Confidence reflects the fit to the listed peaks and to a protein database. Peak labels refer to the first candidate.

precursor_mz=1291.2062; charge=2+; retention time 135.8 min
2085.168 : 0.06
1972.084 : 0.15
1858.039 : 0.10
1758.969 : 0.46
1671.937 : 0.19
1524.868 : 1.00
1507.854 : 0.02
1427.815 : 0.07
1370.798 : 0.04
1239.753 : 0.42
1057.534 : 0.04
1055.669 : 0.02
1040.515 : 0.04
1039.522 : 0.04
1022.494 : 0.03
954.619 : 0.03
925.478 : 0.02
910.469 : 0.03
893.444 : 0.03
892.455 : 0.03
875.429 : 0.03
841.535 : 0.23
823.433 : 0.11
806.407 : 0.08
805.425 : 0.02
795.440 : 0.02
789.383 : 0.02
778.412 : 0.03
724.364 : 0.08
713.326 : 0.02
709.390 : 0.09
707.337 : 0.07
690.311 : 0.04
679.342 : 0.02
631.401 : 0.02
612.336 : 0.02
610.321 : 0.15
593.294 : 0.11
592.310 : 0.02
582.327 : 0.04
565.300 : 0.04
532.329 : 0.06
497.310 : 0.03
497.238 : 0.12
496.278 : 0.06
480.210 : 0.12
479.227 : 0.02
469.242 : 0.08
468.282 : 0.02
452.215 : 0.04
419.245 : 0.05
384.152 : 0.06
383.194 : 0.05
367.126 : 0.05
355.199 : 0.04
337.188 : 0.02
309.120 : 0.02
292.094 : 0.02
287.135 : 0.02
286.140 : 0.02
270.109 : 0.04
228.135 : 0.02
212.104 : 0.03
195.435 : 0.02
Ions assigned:
  419.245 y3
  532.329 y4
  631.401 y5
  841.535 y7
  954.619 y8
  1055.669 y9
  1239.753 y11
  1370.798 y12
  1427.815 y13
  1524.868 y14
  1671.937 y15
  1758.969 y16
  1858.039 y17
  1972.084 y18
  2085.168 y19
  212.104 b2
  384.152 b4
  497.238 b5
  610.321 b6
  724.364 b7
  823.433 b8
  910.469 b9
  1057.534 b10
  1507.854 y14-NH3
  309.120 b3-H2O
  367.126 b4-NH3
  479.227 b5-H2O
  480.210 b5-NH3
  592.310 b6-H2O
  593.294 b6-NH3
  707.337 b7-NH3
  805.425 b8-H2O
  806.407 b8-NH3
  892.455 b9-H2O
  893.444 b9-NH3
  1039.522 b10-H2O
  1040.515 b10-NH3
  469.242 a5
  582.327 a6
  795.440 a8
  228.135 int(LN)
  270.109 int(PDG)
  286.140 int(DGL)
  383.194 int(PDGL)
  496.278 int(PDGLL)
Assignment: NPDGLLNVSFPGMPSTIPLVILMR
Match probability: 99%
Modified residues: none; Elemental formula: C117H193N29O32S2; Theoretical neutral mass: 2580.3808 Da; Error: +6.6 ppm; Backbone bonds with an ion: 17 of 23; Observed mass: 2580.398 Da; Order not shown by the fragments: N1-P2, D3-G4, P14-S15, P18-L19, L22-R24

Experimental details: Sample: Methanococcus maripaludis. Conditions of this sample: strain: JJ (DSM 2067); genome: CP026606; material: cells; medium: McSe medium. Proteolysis was carried out with trypsin. The peptide ions were fragmented by HCD; the mass spectrometer was Q Exactive.